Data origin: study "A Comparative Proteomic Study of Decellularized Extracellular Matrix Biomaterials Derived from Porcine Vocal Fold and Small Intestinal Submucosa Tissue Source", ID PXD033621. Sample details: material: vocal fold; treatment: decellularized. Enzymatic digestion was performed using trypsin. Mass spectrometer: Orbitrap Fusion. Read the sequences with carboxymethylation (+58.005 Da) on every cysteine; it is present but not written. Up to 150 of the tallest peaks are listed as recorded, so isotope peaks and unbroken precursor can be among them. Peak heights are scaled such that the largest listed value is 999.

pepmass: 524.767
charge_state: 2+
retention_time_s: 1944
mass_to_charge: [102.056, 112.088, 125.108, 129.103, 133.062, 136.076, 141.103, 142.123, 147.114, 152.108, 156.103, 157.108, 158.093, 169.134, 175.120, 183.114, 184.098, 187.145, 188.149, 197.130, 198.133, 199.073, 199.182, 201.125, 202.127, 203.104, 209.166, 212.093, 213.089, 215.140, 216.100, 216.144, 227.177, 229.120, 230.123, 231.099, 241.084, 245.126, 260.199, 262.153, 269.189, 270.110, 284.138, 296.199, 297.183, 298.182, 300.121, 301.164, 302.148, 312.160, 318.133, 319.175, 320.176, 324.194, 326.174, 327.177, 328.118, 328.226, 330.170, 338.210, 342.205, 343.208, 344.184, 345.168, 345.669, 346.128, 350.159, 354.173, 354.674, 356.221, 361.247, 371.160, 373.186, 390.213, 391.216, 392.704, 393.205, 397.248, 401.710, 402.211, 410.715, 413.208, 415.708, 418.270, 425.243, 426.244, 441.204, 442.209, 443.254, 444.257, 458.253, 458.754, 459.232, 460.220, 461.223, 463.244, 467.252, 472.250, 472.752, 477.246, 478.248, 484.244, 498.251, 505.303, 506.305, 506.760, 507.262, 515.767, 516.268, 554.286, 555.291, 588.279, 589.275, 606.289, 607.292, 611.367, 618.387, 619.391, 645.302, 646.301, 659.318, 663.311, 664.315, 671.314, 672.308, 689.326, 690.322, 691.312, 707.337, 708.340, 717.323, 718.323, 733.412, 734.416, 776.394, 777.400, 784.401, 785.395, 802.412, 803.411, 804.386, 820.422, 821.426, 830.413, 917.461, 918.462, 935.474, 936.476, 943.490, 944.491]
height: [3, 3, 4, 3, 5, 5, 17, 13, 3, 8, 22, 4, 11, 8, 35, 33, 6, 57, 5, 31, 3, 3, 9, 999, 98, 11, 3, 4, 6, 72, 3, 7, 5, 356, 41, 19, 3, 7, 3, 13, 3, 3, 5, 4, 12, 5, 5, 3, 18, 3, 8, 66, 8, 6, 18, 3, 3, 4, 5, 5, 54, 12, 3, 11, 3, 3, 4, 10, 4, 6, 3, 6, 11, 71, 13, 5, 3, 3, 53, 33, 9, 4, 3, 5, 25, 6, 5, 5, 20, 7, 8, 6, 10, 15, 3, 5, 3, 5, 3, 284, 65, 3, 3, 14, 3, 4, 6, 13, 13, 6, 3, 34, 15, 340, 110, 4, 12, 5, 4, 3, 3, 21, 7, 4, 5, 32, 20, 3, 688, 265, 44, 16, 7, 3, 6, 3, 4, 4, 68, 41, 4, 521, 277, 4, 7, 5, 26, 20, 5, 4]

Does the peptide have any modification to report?
Nope.

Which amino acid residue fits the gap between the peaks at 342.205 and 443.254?
Difference 101.049, in line with threonine (T) (residue mass 101.048).

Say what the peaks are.
* 175.12 = y1 +R
* 262.15 = y2 +S
* 319.18 = y3 +G
* 390.21 = y4 +A
* 477.25 = y5 +S
* 606.29 = y6 +E
* 707.34 = y7 +T
* 354.17 = y7^2
* 820.42 = y8 +L
* 410.72 = y8^2
* 229.12 = b2 +DI
* 342.21 = b3 +L
* 443.25 = b4 +T
* 157.11 = y1-H2O
* 158.09 = y1-NH3
* 245.13 = y2-NH3
* 301.16 = y3-H2O
* 302.15 = y3-NH3
* 373.19 = y4-NH3
* 459.23 = y5-H2O
* 460.22 = y5-NH3
* 588.28 = y6-H2O
* 689.33 = y7-H2O
* 345.17 = y7-H2O^2
* 802.41 = y8-H2O
* 401.71 = y8-H2O^2
* 458.25 = y9-H2O^2
* 324.19 = b3-H2O
* 425.24 = b4-H2O
* 554.29 = b5-H2O
* 201.13 = a2
* 515.77 = precursor-H2O^2
* 187.15 = internal-LT-CO
* 197.13 = internal-LT-H2O
* 199.18 = internal-IL-CO
* 203.10 = internal-TE-CO
* 213.09 = internal-TE-H2O
* 215.14 = internal-LT
* 216.10 = internal-SAG
* 227.18 = internal-IL
* 231.10 = internal-TE
* 300.12 = internal-TES-H2O
* 318.13 = internal-TES
* 326.17 = internal-LTE-H2O
* 328.23 = internal-ILT
* 344.18 = internal-LTE
* 102.06 = imm E
* 112.09 = imm R-NH3
* 188.15 = internal-LT-CO isotope
* 198.13 = internal-LT-H2O isotope
* 202.13 = a2 isotope
* 216.14 = internal-LT isotope
* 230.12 = b2 isotope
* 320.18 = y3 isotope
* 327.18 = internal-LTE-H2O isotope
* 343.21 = b3 isotope
* 345.67 = y7-H2O^2 isotope
* 354.67 = y7^2 isotope
* 391.22 = y4 isotope
* 402.21 = y8-H2O^2 isotope
* 426.24 = b4-H2O isotope
* 444.26 = b4 isotope
* 458.75 = y9-H2O^2 isotope
* 461.22 = y5-NH3 isotope
* 478.25 = y5 isotope
* 516.27 = precursor-H2O^2 isotope
* 555.29 = b5-H2O isotope
* 607.29 = y6 isotope
* 708.34 = y7 isotope
* 803.41 = y8-H2O isotope
* 821.43 = y8 isotope

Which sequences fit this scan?
DILTESAGSR (0.99)

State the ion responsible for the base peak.
Peak at m/z 201.125, assigned a2: the first 2 residues (DI), charge 1+, minus CO.

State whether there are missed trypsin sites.
No.

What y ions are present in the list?
y1, y2, y3, y4, y5, y6, y7 and y8.